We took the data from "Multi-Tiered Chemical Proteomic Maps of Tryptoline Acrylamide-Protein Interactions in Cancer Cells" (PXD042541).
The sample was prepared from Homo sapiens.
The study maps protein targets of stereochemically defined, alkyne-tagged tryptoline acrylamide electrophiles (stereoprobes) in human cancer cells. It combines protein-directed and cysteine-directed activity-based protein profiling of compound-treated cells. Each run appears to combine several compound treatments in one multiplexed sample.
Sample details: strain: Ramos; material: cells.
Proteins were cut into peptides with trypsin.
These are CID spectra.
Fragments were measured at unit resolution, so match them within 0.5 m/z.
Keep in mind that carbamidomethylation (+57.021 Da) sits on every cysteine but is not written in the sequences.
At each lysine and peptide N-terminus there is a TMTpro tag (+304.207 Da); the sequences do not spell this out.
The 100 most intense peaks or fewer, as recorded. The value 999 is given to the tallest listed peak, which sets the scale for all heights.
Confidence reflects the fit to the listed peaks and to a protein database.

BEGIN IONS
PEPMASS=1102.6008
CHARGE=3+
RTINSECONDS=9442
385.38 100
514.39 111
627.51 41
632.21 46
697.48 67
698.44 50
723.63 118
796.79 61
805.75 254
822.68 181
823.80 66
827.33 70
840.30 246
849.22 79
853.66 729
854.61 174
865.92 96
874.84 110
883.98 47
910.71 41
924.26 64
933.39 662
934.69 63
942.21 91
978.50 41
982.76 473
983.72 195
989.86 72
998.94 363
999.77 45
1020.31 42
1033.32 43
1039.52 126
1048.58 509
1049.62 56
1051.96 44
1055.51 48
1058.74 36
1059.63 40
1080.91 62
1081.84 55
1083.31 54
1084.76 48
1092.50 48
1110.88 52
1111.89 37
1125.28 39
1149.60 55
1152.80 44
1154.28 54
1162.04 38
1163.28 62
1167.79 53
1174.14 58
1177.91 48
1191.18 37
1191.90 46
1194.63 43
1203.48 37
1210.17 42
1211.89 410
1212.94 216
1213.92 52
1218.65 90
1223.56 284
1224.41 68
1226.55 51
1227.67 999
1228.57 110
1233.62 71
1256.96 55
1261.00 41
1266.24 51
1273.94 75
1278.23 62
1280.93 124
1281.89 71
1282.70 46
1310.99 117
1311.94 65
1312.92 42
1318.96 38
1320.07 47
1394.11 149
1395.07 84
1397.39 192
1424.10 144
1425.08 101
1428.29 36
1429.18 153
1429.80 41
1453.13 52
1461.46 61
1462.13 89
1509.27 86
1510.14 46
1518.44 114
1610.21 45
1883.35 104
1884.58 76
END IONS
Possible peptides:
- ATFVVGNSSLLDTSSVLVTQEPEIELPR - firm
Modified residues: only the fixed ones | Explained intensity: 56% | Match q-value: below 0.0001
Ions assigned: 385.38 -> y(3), 514.39 -> y(4), 627.51 -> y(5), 853.66 -> y(7), 982.76 -> y(8), 1110.88 -> y(9), 1211.89 -> y(10), 1310.99 -> y(11), 1424.10 -> y(12), 805.75 -> y(14) 2+, 723.63 -> b(4), 822.68 -> b(5), 1080.91 -> b(8), 1167.79 -> b(9), 1280.93 -> b(10), 1394.11 -> b(11), 1883.35 -> b(16), 942.21 -> b(16) 2+, 998.94 -> b(17) 2+, 1048.58 -> b(18) 2+, 1461.46 -> b(25) 2+, 933.39 -> b(16)-H2O 2+, 1039.52 -> b(18)-H2O 2+, 1218.65 -> b(21)-H2O 2+, 840.30 -> b(14)-H2O 2+ or y(15)-H2O 2+, 823.80 -> b(5) isotope, 854.61 -> y(7) isotope, 983.72 -> y(8) isotope, 1111.89 -> y(9) isotope, 1212.94 -> y(10) isotope, 1281.89 -> b(10) isotope, 1311.94 -> y(11) isotope, 1395.07 -> b(11) isotope, 1425.08 -> y(12) isotope